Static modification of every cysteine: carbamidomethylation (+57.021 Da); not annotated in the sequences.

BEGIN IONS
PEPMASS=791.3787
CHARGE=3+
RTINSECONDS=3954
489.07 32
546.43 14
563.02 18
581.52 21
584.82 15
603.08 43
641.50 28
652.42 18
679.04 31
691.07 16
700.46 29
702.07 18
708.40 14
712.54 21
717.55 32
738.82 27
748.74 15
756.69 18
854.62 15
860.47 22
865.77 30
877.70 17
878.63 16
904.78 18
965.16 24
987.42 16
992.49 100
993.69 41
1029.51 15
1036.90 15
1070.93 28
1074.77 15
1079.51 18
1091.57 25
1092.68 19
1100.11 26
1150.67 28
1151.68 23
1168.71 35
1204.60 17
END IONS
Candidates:
1. TLSDNLYDFVIVDCNNNSLR - fairly confident, 90%
Backbone bonds with an ion: 8 of 19
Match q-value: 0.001
Protein's organism: Drosophila melanogaster
Precursor neutral mass: 2371.114 Da
Order not shown by the fragments: T1-L2, S3-F9, N17-R20
Fragment ions: y4+ (489.07); y9++ (546.43); b10++ (584.82); y10++ (603.08); b11++ (641.50); y11++ (652.42); b12++ (691.07); y6-NH3+ (700.46); y6+ (717.55); b13++ (748.74); y7-NH3+ (860.47); y8+ (992.49); y8+ 13C (993.69); y18++ (1079.51); y9+ (1091.57); y9+ 13C (1092.68); b10+ (1168.71); y10+ (1204.60)

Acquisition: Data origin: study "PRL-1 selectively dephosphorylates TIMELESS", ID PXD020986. Material from Drosophila melanogaster was analysed. For digestion, trypsin was used. How were the spectra acquired? On LTQ Orbitrap Elite, using CID. MS2 resolution: low (0.5 m/z tolerance).